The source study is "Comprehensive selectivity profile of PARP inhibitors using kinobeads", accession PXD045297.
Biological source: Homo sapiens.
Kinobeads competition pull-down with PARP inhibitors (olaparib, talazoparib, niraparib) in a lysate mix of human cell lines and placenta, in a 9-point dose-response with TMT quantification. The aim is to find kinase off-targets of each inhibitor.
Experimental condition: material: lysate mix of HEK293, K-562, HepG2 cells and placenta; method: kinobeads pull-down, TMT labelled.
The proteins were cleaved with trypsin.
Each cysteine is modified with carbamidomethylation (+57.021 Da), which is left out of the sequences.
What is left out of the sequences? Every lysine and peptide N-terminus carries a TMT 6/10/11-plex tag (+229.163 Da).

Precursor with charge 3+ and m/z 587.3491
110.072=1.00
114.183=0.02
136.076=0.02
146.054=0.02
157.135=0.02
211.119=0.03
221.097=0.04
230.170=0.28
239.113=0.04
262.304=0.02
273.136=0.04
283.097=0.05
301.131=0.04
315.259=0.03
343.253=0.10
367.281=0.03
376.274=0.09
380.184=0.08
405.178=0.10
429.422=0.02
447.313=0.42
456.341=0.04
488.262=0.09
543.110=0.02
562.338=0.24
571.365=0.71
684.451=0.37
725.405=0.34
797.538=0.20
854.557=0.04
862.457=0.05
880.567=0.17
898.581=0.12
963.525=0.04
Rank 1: IIDILTHYDAK, firm
Molecular formula: C76[13C]8H136N16[15N]2O22
Monoisotopic mass: 1759.0286 Da
Precursor mass error: -1.8 ppm
From protein: Phosphatidylinositol 5-phosphate 4-kinase type-2 alpha (PIP4K2A, P48426)
Protein's organism: Homo sapiens
Precursor neutral mass: 1759.025 Da
Peptide ends: one end was not made by the enzyme
Order not shown by the fragments: none
Peaks accounted for:
110.072,immonium H
571.365,b3
447.313,y2
684.451,b4
725.405,y4
230.170,tag ion
562.338,y3
797.538,b5
880.567,b6-18
898.581,b6
343.253,b1
376.274,y1
862.457,y5
963.525,y6
273.136,HY-28 internal
456.341,b2
239.113,TH internal
301.131,HY internal
211.119,TH-28 internal
315.259,a1
136.076,immonium Y